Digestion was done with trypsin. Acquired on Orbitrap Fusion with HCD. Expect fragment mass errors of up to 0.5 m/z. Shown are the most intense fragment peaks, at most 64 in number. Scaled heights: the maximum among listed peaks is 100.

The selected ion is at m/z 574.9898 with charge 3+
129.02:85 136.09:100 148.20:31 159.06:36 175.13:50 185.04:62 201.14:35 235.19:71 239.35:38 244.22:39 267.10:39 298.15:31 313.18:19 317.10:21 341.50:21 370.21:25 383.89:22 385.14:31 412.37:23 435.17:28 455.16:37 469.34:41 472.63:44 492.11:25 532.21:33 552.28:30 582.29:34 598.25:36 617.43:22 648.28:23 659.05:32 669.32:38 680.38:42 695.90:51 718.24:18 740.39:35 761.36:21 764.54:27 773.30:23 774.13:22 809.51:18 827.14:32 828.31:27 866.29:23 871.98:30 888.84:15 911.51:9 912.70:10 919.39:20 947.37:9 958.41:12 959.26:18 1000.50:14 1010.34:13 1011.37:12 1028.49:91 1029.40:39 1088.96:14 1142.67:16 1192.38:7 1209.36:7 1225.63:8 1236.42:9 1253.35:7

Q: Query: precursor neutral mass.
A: Take the m/z, subtract 1.00728, multiply what remains by 3, and you get 1721.948 Da.

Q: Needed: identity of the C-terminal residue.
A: Arginine, i.e. R.

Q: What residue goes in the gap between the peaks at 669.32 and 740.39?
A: The step is 71.07; alanine (A) has residue mass 71.04 and matches it.

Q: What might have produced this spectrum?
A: {"IAIVGAGIGGSSAAYFLR": 0.99}

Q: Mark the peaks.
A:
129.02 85 n/a
136.09 100 imm(Y)
148.20 31 n/a
159.06 36 n/a
175.13 50 y1
185.04 62 b2
201.14 35 n/a
235.19 71 n/a
239.35 38 n/a
244.22 39 n/a
267.10 39 n/a
298.15 31 b3
313.18 19 n/a
317.10 21 n/a
341.50 21 n/a
370.21 25 n/a
383.89 22 n/a
385.14 31 n/a
412.37 23 n/a
435.17 28 y3
455.16 37 n/a
469.34 41 n/a
472.63 44 n/a
492.11 25 b12^2
532.21 33 n/a
552.28 30 n/a
582.29 34 b7
598.25 36 y4
617.43 22 n/a
648.28 23 n/a
659.05 32 n/a
669.32 38 y5
680.38 42 n/a
695.90 51 n/a
718.24 18 b16^2
740.39 35 y6
761.36 21 y16-NH3^2 or y16-H2O^2
764.54 27 n/a
773.30 23 n/a
774.13 22 n/a
809.51 18 b10
827.14 32 n/a
828.31 27 n/a
866.29 23 n/a
871.98 30 n/a
888.84 15 n/a
911.51 9 n/a
912.70 10 n/a
919.39 20 n/a
947.37 9 n/a
958.41 12 n/a
959.26 18 n/a
1000.50 14 n/a
1010.34 13 n/a
1011.37 12 n/a
1028.49 91 y10
1029.40 39 y10 M+1
1088.96 14 n/a
1142.67 16 n/a
1192.38 7 n/a
1209.36 7 n/a
1225.63 8 n/a
1236.42 9 n/a
1253.35 7 n/a